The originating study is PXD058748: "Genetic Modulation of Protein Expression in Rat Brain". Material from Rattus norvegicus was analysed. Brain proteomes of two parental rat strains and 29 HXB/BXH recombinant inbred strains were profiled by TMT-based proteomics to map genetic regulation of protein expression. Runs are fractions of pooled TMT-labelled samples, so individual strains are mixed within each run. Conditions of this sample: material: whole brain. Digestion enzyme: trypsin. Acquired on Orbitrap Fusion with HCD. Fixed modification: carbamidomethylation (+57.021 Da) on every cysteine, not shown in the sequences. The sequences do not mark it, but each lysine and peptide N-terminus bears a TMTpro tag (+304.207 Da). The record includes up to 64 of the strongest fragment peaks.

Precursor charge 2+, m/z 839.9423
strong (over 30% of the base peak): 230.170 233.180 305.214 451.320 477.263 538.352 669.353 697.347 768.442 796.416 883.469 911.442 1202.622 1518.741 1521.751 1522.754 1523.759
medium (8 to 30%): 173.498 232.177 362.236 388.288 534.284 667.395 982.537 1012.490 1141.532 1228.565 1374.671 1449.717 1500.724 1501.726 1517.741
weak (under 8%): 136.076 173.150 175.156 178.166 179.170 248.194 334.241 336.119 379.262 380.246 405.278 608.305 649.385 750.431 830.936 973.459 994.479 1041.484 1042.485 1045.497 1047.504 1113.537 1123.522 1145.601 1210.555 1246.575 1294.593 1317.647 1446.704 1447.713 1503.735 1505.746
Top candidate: GDGYVDTESK (secure)
PTMs: only the fixed ones; Monoisotopic mass: 1677.8707 Da; Precursor mass error: -0.4 ppm; Matched intensity: 64%; Organism: Rattus norvegicus; Neutral mass: 1677.870 Da; Order not fixed by the main ion series: none
Peak assignments: 451.320 is y1 +K, 538.352 is y2 +S, 667.395 is y3 +E, 768.442 is y4 +T, 883.469 is y5 +D, 982.537 is y6 +V, 1145.601 is y7 +Y, 1202.622 is y8 +G, 1317.647 is y9 +D, 362.236 is b1 +G, 477.263 is b2 +D, 534.284 is b3 +G, 697.347 is b4 +Y, 796.416 is b5 +V, 911.442 is b6 +D, 1012.490 is b7 +T, 1141.532 is b8 +E, 1228.565 is b9 +S, 649.385 is y3-H2O, 750.431 is y4-H2O, 994.479 is b7-H2O, 1123.522 is b8-H2O, 1210.555 is b9-H2O, 334.241 is a1, 669.353 is a4, 1113.537 is a8, 830.936 is precursor-H2O 2+, 336.119 is internal DGY, 136.076 is Y immonium, 305.214 is intact tag